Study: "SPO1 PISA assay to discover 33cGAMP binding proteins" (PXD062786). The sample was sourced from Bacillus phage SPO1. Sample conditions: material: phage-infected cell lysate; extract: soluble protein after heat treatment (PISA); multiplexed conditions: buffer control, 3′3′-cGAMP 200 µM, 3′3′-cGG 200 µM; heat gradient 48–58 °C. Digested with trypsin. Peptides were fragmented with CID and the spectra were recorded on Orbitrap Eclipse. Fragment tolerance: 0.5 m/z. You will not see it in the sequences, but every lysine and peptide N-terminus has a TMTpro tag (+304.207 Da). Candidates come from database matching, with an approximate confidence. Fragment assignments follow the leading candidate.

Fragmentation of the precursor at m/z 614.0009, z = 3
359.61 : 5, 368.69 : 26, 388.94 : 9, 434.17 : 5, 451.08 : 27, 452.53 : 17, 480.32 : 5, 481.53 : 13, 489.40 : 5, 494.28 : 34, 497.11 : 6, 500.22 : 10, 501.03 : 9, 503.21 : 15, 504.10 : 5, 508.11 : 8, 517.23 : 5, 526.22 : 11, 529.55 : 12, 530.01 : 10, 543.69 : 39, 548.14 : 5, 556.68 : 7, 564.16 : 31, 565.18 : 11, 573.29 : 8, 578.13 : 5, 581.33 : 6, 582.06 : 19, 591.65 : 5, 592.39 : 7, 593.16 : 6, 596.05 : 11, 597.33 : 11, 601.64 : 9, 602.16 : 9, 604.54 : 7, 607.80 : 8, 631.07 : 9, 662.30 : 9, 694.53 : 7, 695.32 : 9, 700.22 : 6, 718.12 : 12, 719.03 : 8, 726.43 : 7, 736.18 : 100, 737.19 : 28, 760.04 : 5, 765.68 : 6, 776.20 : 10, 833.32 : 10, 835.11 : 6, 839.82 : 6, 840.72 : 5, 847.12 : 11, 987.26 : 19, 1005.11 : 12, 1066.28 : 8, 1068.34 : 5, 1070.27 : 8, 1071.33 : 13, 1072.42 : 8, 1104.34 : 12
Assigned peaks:
m/z 388.94: y3 +TLR
m/z 526.22: y4 +H
m/z 736.18: y6 +PL
m/z 368.69: y6++
m/z 497.11: y9++ +GTV
m/z 631.07: b2 +YY
m/z 718.12: b3 +S
m/z 847.12: b4 +E
m/z 1005.11: b6 +GT
m/z 503.21: b6++
m/z 1104.34: b7 +V
m/z 726.43: b10++ +PLH
m/z 833.32: b12++ +TL
m/z 508.11: y4-H2O
m/z 700.22: b3-H2O
m/z 987.26: b6-H2O
m/z 494.28: b6-H2O++
m/z 543.69: b7-H2O++
m/z 737.19: y6 isotope
Call: YYSEGTVPLHTLR
Estimated probability: 99%
Theoretical neutral mass: 1838.9851 Da
Backbone bonds with an ion: 8 of 12
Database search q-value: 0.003
Peptide ends: one end was not made by the enzyme